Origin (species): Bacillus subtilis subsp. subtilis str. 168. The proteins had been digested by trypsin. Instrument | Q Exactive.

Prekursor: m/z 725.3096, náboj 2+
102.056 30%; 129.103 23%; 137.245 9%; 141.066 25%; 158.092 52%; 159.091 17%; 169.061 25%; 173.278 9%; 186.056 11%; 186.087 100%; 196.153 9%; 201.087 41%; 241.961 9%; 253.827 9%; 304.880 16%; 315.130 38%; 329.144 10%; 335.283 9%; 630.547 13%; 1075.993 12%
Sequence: NAETWEDEKQEA
How sure: 0.60
Precursor neutral mass: 1448.605 Da
Fragment annotation: 186.09 b2+, 158.09 a2+, 201.09 y2-H2O+, 315.13 b3+, 102.06 immonium E, 169.06 b2-NH3+, 159.09 immonium W, 329.14 y3-H2O+